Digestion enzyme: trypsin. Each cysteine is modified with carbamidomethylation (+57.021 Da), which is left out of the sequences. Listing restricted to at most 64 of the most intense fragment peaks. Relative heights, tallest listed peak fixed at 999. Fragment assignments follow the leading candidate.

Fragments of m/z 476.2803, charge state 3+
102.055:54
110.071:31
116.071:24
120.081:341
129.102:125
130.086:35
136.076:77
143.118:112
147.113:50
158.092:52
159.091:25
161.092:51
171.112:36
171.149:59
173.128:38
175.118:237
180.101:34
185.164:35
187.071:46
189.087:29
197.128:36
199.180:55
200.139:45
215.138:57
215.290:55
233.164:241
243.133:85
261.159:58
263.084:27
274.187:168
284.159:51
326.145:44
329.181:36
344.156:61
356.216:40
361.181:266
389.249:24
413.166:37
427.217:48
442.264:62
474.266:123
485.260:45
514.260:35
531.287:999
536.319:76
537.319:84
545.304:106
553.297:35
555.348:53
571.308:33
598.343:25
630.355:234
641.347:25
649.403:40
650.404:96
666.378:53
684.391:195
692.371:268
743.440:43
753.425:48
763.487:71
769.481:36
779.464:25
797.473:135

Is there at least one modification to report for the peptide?
None to report.

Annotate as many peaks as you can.
  175.118 y1 +R
  361.181 y3 +GE
  474.266 y4 +L
  531.287 y5 +G
  630.355 y6 +V
  743.440 y7 +L
  200.139 b2 +AK
  329.181 b3 +E
  442.264 b4 +L
  555.348 b5 +L
  684.391 b6 +E
  797.473 b7 +L
  158.092 y1-17
  344.156 y3-17
  514.260 y5-17
  666.378 b6-18
  779.464 b7-18
  769.481 a7
  143.118 internal-GL-28
  171.112 internal-GL
  187.071 internal-GE
  215.138 internal-EL-28
  243.133 internal-EL
  356.216 internal-ELL
  485.260 internal-ELLE
  102.055 immonium E

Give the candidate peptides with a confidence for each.
AKELLELVGLGER
Match probability: 99%

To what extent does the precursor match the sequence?
The theoretical m/z is 476.2803, which gives an error of 0.0 ppm.